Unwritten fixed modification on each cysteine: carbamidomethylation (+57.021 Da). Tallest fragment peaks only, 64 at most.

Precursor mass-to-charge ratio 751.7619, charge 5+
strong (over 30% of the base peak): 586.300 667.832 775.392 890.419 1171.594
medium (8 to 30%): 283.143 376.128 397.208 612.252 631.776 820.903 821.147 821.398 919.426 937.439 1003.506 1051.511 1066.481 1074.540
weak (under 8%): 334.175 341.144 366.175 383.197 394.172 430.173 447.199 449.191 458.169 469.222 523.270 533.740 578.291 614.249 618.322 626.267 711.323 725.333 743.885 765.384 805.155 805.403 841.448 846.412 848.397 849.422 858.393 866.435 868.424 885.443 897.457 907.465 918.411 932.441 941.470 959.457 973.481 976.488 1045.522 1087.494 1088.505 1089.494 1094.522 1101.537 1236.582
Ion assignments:
937.439,y9
1066.481,y10
376.128,b4
919.426,y9-H2O
765.384,y7
383.197,y7 2+
458.169,b5-NH3
618.322,y6
626.267,b7-NH3
1236.582,y12
533.740,y10 2+
469.222,y9 2+
Proposed sequence: GGNM[+15.9949]VPAM[+15.9949]IDTKLMTRETYTLYGIEGDFGNKDGK
Estimated probability: 0.30
Not ruled out: GGNM[+15.9949]VPAMIDTKLM[+15.9949]TRETYTLYGIEGDFGNKDGK (confidence 0.30); other (confidence 0.40)
Precursor neutral mass: 3753.773 Da

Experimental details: Biological source: Ectocarpus siliculosus. Recorded for this sample: strain: Ec32; material: histones from isolated nuclei; extract: acid-extracted histones, SDS-PAGE gel band, protease digest. The protease here was trypsin. Run on Q Exactive HF-X, fragmented with HCD.